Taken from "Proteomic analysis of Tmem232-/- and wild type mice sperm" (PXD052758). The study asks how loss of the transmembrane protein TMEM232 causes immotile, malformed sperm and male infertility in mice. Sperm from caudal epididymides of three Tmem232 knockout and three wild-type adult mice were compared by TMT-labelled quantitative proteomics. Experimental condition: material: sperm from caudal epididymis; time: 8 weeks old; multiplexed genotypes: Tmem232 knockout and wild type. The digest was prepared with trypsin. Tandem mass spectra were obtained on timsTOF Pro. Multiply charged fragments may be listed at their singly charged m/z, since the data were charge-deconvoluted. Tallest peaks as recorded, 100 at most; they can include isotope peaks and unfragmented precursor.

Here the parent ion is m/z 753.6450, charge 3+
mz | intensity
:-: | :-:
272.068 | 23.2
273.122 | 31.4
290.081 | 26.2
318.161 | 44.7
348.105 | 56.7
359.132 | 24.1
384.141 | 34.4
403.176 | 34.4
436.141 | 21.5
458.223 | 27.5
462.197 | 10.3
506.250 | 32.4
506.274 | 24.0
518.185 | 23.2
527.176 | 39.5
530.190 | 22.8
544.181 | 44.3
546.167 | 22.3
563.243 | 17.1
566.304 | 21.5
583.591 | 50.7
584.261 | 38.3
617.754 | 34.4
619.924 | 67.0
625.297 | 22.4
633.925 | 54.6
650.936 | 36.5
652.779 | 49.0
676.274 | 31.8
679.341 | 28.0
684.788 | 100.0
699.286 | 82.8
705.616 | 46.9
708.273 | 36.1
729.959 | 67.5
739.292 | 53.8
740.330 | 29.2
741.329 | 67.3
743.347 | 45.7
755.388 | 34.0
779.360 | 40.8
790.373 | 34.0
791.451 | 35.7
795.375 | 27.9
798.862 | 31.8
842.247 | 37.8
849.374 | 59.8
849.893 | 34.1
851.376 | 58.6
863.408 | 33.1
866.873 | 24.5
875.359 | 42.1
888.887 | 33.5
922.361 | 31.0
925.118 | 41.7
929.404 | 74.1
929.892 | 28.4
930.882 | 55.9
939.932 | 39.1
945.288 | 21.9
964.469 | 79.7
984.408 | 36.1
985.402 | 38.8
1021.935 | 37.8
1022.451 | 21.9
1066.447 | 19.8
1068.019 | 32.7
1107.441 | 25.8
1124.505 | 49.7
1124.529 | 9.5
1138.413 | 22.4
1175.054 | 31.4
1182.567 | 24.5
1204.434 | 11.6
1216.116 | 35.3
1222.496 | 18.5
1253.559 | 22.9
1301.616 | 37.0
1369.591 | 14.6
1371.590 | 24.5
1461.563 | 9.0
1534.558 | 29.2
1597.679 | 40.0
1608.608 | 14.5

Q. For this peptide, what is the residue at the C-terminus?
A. Lysine, symbol K.

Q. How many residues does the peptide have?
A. 19 residues.

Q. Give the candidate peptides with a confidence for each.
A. ESGQC[+57.0215]TDIDEC[+57.0215]SLEEKAC[+57.0215]K - very high, 99%

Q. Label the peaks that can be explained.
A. 318.161 (y5^2+) | 458.223 (internal EEKA) | 506.274 (y4) | 544.181 (b5-18) | 676.274 (y11-17^2+) | 684.788 (y11^2+) | 741.329 (y12^2+) | 798.862 (y13^2+) | 849.374 (y14^2+) | 929.404 (y15^2+) | 964.469 (y8) | 984.408 (y16-18^2+) | 1021.935 (y17^2+) | 1124.505 (y9) | 1253.559 (y10)

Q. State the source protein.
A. Protein disulfide isomerase Creld2 (Creld2, Q9CYA0), residues 282 to 300.

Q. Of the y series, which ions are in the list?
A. y4, y5, y8, y9, y10, y11, y12, y13, y14, y15 and y17.

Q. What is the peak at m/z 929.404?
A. You are looking at y15^2+ at m/z 929.404, which corresponds to the last 15 residues (CTDIDECSLEEKACK), charge 2+.

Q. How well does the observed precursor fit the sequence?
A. Theory gives m/z 753.6452; the error is then -0.2 ppm.